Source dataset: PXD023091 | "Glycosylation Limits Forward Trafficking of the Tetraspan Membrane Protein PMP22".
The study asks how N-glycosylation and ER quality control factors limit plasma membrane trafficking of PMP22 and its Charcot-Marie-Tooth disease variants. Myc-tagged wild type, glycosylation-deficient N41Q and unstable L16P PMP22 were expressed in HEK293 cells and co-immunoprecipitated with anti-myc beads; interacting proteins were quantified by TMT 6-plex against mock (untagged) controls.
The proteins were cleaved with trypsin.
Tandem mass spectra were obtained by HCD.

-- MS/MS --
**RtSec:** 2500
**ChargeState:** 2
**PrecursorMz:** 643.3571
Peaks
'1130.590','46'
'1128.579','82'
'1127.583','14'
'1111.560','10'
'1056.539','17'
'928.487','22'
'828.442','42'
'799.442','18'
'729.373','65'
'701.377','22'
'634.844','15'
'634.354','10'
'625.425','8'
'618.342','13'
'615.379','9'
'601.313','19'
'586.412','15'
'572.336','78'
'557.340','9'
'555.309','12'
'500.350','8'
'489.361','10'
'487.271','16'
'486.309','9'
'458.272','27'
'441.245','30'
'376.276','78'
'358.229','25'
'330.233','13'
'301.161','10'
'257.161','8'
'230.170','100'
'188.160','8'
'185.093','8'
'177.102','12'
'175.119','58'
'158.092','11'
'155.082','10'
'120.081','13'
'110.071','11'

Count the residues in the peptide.
Length: 9 residues.

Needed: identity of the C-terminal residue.
Arginine, i.e. R.

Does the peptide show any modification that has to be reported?
Yes: a TMT 6/10/11-plex tag on the N-terminus.

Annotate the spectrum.
y1 +R	175.119
y4 +PSV	458.272
y5 +V	557.340
y7 +NQ	799.442
y8 +E	928.487
b1 +[TMT6plex]-Q	358.229
b2 +E	487.271
b3 +N	601.313
b4 +Q	729.373
b5 +V	828.442
y1-NH3	158.092
y2-NH3	257.161
y4-NH3	441.245
a1	330.233
a4	701.377
p-H2O++	634.354
p-NH3++	634.844
cleaved tag	230.170

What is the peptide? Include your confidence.
1. [TMT6plex]-QENQVPSVR	99%

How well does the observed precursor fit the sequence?
Calculated m/z 643.3567 implies an error of +0.6 ppm.

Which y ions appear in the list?
y1, y4, y5, y7 and y8.

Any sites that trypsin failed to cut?
No site was missed.

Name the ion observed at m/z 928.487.
m/z 928.487 is assigned as y8, that is, the last 8 residues (ENQVPSVR), charge 1+.